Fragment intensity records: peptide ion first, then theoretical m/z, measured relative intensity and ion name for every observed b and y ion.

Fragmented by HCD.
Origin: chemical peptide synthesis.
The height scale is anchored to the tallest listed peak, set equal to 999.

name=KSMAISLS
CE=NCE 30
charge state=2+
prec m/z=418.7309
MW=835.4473
# mz	intensity	Annotation
106.050	812	y(1)
216.134	42	b(2)
219.134	346	y(2)
306.166	85	y(3)
309.668	84	b(6)^2
347.175	53	b(3)
418.212	263	b(4)
531.296	464	b(5)
618.328	999	b(6)
731.412	327	b(7)

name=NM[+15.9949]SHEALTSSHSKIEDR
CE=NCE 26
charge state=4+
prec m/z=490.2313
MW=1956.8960
# mz	intensity	Annotation
175.119	85	y(1)
262.086	84	b(2)
290.146	84	y(2)
308.113	53	b(5)^2
324.502	42	y(8)^3
343.632	91	b(6)^2
353.512	41	y(9)^3
387.195	240	y(10)^3
419.188	55	y(3)
424.890	67	y(11)^3
442.733	60	y(7)^2
486.177	55	b(4)
486.249	178	y(8)^2
529.765	545	y(9)^2
537.269	99	y(14)^3
566.280	626	y(15)^3
580.289	999	y(10)^2
615.292	310	y(16)^3
636.831	255	y(11)^2
672.349	146	y(12)^2
686.256	181	b(6)
736.871	118	y(13)^2
747.400	54	y(6)
799.340	72	b(7)

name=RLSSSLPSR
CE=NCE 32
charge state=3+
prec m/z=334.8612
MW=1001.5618
# mz	intensity	Annotation
175.119	731	y(1)
180.106	119	y(3)^2
262.151	288	y(2)
270.192	39	b(2)
357.224	165	b(3)
359.204	999	y(3)
444.257	81	b(4)
531.289	498	b(5)
559.320	24	y(5)
644.373	25	b(6)

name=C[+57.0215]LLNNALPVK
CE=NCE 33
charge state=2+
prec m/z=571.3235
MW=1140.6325
# mz	intensity	Annotation
147.113	669	y(1)
246.181	97	y(2)
274.122	518	b(2)
343.234	999	y(3)
387.206	151	b(3)
456.318	138	y(4)
527.355	58	y(5)
641.398	109	y(6)
755.441	360	y(7)
868.525	536	y(8)
981.609	62	y(9)